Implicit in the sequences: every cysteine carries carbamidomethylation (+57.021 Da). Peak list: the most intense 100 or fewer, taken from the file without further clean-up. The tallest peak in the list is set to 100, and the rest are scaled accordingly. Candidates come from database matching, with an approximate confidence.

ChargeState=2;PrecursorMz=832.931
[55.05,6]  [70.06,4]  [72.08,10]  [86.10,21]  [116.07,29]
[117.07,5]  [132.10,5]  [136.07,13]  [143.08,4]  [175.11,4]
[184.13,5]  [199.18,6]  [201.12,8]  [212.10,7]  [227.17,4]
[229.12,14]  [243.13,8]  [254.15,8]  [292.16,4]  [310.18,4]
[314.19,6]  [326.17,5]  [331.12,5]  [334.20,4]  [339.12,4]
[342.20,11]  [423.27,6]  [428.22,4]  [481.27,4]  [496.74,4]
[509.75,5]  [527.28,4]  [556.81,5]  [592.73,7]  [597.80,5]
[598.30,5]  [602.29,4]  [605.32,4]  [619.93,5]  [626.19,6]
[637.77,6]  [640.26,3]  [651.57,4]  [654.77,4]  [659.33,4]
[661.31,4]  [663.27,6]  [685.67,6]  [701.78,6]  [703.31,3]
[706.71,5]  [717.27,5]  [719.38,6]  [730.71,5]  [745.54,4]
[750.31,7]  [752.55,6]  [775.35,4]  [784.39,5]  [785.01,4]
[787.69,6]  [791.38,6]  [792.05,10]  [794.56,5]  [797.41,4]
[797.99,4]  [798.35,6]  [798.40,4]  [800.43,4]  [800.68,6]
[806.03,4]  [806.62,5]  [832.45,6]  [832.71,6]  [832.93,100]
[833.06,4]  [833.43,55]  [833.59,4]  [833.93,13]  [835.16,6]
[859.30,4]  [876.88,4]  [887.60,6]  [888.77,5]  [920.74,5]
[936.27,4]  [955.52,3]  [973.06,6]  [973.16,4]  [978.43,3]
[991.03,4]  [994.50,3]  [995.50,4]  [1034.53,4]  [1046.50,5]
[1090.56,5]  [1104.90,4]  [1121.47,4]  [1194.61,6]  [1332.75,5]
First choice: DILETVGHYVDIYK (0.99)
Formula: C77H117N17O24
Backbone bonds with an ion: 7 of 13
From protein: Phosphosulfolactate synthase (HFX_5167, I3R9U1)
Position in protein: 43-56
Taxon: Haloferax mediterranei
Precursor neutral mass: 1663.847 Da
Peak assignments: immonium V 72.08 | immonium L/I 86.10 | a2+ 201.12 | b2+ 229.12 | y2+ 310.18 | b3+ 342.20 | y3+ 423.27 | y10++ 597.80 | y10++ iso1 598.30 | y6+ 800.43 | precursor++ 832.93 | precursor++ iso1 833.43 | precursor++ iso2 833.93 | y8+ 994.50 | y8+ iso1 995.50 | y10+ 1194.61

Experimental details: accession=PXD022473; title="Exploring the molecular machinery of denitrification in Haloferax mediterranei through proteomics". Derived from Haloferax mediterranei ATCC 33500. Recorded for this sample: strain: R-4 (ATCC 33500); material: membrane fraction (detergent micelles); genotype: wild type; treatment: anaerobic with 50 mM nitrate (denitrifying); time: 6 days anaerobic incubation; medium: 20% salt water with 0.5% yeast extract; extract: Triton X-100 solubilised membrane proteins; method: reversed-phase peptide LC, positive ESI QTOF, Auto MS/MS. The proteins underwent trypsin digestion. These are CID spectra.